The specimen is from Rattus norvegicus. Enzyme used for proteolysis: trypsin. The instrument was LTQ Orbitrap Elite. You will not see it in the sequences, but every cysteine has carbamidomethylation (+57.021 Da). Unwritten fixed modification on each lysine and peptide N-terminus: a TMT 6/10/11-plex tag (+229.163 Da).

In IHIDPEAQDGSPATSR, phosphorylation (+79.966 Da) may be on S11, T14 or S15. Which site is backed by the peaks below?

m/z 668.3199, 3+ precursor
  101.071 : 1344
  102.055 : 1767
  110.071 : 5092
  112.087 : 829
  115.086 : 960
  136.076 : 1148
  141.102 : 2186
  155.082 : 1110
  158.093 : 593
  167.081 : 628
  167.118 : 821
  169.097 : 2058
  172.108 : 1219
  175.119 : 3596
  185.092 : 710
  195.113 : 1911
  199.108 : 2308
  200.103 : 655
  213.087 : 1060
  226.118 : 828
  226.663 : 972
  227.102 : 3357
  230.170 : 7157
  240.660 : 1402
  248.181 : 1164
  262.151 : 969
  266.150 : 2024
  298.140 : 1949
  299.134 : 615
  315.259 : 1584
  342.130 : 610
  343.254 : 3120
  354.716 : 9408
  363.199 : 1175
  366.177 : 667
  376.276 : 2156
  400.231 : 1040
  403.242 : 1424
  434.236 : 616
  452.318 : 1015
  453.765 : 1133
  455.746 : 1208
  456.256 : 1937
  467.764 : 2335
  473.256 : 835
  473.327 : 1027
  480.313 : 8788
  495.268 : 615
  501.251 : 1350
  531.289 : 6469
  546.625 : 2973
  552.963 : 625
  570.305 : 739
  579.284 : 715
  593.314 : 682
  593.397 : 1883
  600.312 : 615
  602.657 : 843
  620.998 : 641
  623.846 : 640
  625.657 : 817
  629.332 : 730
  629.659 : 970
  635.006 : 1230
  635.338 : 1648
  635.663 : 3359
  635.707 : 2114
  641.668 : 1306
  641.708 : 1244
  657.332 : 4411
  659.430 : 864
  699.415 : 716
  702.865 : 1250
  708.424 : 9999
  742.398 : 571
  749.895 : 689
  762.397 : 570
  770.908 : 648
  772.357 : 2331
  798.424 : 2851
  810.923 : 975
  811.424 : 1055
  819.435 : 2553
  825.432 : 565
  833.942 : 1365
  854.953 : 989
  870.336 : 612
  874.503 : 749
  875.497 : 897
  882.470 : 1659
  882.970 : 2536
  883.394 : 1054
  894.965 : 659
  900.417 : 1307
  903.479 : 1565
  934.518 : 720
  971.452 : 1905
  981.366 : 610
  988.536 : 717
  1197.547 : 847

The modified residue is S11: IHIDPEAQDGS(ph)PATSR. Ion(s) y5^2 at 266.150, y3 at 363.199 and y5 at 531.289: match for S11, no match for T14. Ion evidence (y5^2 at 266.150, y3 at 363.199 and y5 at 531.289) fits S11, not S15.

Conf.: 99%
Ion assignments:
- 101.071: immonium Q
- 102.055: immonium E
- 110.071: immonium H
- 112.087: immonium R-17
- 141.102: int(PA-28)
- 158.093: y1-17
- 169.097: int(PA)
- 172.108: int(AQ-28)
- 175.119: y1
- 185.092: int(DP-28)
- 199.108: int(PE-28)
- 200.103: int(AQ)
- 213.087: int(DP)
- 227.102: int(PE)
- 230.170: cleaved tag
- 240.660: b2^2
- 262.151: y2
- 266.150: y5^2
- 298.140: int(PEA)
- 315.259: a1
- 342.130: int(DPE)
- 343.254: b1
- 354.716: b4^2
- 363.199: y3
- 366.177: int(HID)
- 403.242: b5^2
- 434.236: y4
- 452.318: a2
- 467.764: b6^2
- 480.313: b2
- 531.289: y5
- 593.397: b3
- 600.312: y6-98
- 635.663: precursor-98^3
- 657.332: y7-98
- 708.424: b4
- 772.357: y8-98
- 870.336: y8
- 900.417: y9-98
- 934.518: b6
- 971.452: y10-98
- 981.366: y9-17
- 1197.547: y12-98